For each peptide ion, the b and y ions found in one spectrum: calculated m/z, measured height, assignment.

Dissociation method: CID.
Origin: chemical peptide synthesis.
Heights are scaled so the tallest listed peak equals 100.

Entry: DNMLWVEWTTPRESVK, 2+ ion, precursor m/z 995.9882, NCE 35
333.213 5 y3
361.118 16 b3
462.256 2 y4
474.202 13 b4
552.296 2 y9 2+
616.817 1 y10 2+
618.357 8 y5
660.281 23 b5
666.351 7 y11 2+
715.410 84 y6
759.349 44 b6
759.391 44 y12 2+
765.364 1 b12 2+
816.457 74 y7
873.401 6 b14 2+
881.453 16 y14 2+
888.392 16 b7
917.505 63 y8
922.935 9 b15 2+
938.475 93 y15 2+
1074.471 14 b8
1103.584 89 y9
1175.519 11 b9
1232.627 100 y10
1276.567 3 b10
1331.695 81 y11
1373.620 1 b11
1517.775 56 y12
1529.721 4 b12
1630.859 7 y13
1658.763 10 b13
1745.795 6 b14
1844.864 12 b15

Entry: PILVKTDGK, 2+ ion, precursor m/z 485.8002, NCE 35
147.113 1 y1
204.134 35 y2
211.144 30 b2
274.656 1 y5 2+
276.199 1 b5 2+
319.161 2 y3
324.190 19 y6 2+
324.228 19 b3
380.732 8 y7 2+
384.237 1 b7 2+
412.747 3 b8 2+
420.209 9 y4
423.297 10 b4
437.274 5 y8 2+
548.304 18 y5
551.392 4 b5
647.372 31 y6
652.439 1 b6
760.456 100 y7
767.466 75 b7
824.488 3 b8
873.540 6 y8

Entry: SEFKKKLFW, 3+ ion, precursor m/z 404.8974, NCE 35
205.097 20 y1
217.082 21 b2
246.626 1 b4 2+
297.176 1 y4 2+
310.674 1 b5 2+
352.166 6 y2
361.223 3 y5 2+
364.150 2 b3
374.721 4 b6 2+
425.271 3 y6 2+
431.263 4 b7 2+
465.250 1 y3
492.245 1 b4
498.805 100 y7 2+
504.797 69 b8 2+
563.326 10 y8 2+
593.345 3 y4
620.340 1 b5
721.440 4 y5
748.435 1 b6
849.535 1 y6
861.519 1 b7

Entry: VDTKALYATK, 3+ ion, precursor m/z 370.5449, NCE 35
147.113 1 y1
160.102 1 y3 2+
215.103 9 b2
222.626 1 b4 2+
241.634 4 y4 2+
248.160 1 y2
298.176 1 y5 2+
314.687 3 b6 2+
316.150 1 b3
319.198 7 y3
333.695 1 y6 2+
396.219 2 b7 2+
397.742 2 y7 2+
431.737 1 b8 2+
444.245 1 b4
448.266 41 y8 2+
482.261 9 y4
505.779 100 y9 2+
515.282 1 b5
595.345 1 y5
628.366 2 b6
666.382 3 y6
791.430 1 b7
794.477 1 y7
862.467 1 b8
895.525 1 y8

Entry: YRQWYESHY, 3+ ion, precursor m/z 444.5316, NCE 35
160.074 1 y2 2+
182.081 6 y1
203.590 1 y3 2+
224.619 1 b3 2+
268.111 2 y4 2+
317.658 39 b4 2+
319.140 5 y2
320.172 8 b2
349.643 17 y5 2+
399.190 70 b5 2+
406.172 24 y3
448.230 6 b3
463.711 15 b6 2+
506.712 2 y7 2+
507.227 1 b7 2+
535.215 100 y4
575.757 6 b8 2+
584.762 6 y8 2+
634.310 27 b4
698.278 32 y5
797.373 4 b5
884.357 1 y6
926.416 1 b6
1013.448 1 b7

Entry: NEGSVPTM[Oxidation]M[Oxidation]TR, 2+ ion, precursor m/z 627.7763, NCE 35
244.093 6 b2
276.167 1 y2
301.114 4 b3
384.673 3 y6 2+
388.146 5 b4
423.202 1 y3
434.207 2 y7 2+
477.723 1 y8 2+
487.215 11 b5
506.234 4 y9 2+
570.237 1 y4
570.755 2 y10 2+
584.267 1 b6
671.285 1 y5
685.315 1 b7
768.338 100 y6
832.351 1 b8
867.406 9 y7
954.438 4 y8
979.386 1 b9
1011.460 11 y9
1080.434 1 b10

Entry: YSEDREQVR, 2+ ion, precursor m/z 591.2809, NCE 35
175.119 9 y1
251.103 2 b2
266.148 1 y4 2+
274.187 4 y2
326.140 1 b5 2+
344.198 100 y5 2+
380.145 1 b3
401.712 84 y6 2+
402.246 84 y3
454.691 1 b7 2+
466.233 6 y7 2+
495.172 5 b4
504.225 1 b8 2+
509.749 7 y8 2+
531.289 17 y4
651.273 6 b5
687.390 3 y5
780.316 15 b6
802.417 1 y6
908.374 11 b7
931.459 1 y7
1007.443 30 b8

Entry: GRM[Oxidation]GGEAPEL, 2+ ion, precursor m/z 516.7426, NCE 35
214.130 1 b2
238.108 1 b5 2+
261.145 1 y2
302.629 1 b6 2+
338.148 1 b7 2+
358.197 76 y3
361.165 1 b3
386.674 19 b8 2+
418.187 1 b4
429.234 12 y4
451.195 79 b9 2+
475.208 1 b5
488.232 1 y9 2+
558.277 1 y5
604.251 14 b6
615.298 1 y6
672.320 1 y7
675.288 100 b7
772.341 1 b8
819.355 1 y8
901.383 6 b9
975.456 1 y9